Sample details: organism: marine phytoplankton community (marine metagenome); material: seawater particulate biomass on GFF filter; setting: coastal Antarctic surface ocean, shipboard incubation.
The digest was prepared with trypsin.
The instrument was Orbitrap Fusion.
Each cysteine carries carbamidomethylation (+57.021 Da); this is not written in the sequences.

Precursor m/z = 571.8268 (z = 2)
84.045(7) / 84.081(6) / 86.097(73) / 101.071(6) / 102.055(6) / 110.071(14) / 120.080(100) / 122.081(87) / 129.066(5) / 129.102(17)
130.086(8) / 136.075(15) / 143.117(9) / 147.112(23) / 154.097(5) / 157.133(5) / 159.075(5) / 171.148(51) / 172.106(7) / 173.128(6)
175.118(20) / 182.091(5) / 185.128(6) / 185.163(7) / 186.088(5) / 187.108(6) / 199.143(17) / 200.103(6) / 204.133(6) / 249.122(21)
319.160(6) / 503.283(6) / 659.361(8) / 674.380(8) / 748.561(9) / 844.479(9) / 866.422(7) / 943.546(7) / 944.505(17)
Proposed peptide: VVDGLGVAIDGK (99%)
Modifications: none; Chemical formula: C50H87N13O17; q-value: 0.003; Precursor neutral mass: 1141.639 Da; Residues the ladder does not order: D3-L5, G6-V7, A8-I9
Labelled peaks:
84.045(7) "n/a" / 84.081(6) "immonium K-NH3" / 86.097(73) "immonium L/I" / 101.071(6) "n/a" / 102.055(6) "n/a" / 110.071(14) "n/a" / 120.080(100) "n/a" / 122.081(87) "n/a" / 129.066(5) "n/a" / 129.102(17) "y1-H2O"
130.086(8) "y1-NH3" / 136.075(15) "n/a" / 143.117(9) "n/a" / 147.112(23) "y1" / 154.097(5) "n/a" / 157.133(5) "n/a" / 159.075(5) "n/a" / 171.148(51) "a2" / 172.106(7) "n/a" / 173.128(6) "n/a"
175.118(20) "n/a" / 182.091(5) "n/a" / 185.128(6) "n/a" / 185.163(7) "n/a" / 186.088(5) "n/a" / 187.108(6) "y2-NH3" / 199.143(17) "b2" / 200.103(6) "n/a" / 204.133(6) "y2" / 249.122(21) "n/a"
319.160(6) "y3" / 503.283(6) "y5" / 659.361(8) "y7" / 674.380(8) "n/a" / 748.561(9) "n/a" / 844.479(9) "n/a" / 866.422(7) "n/a" / 943.546(7) "n/a" / 944.505(17) "y10"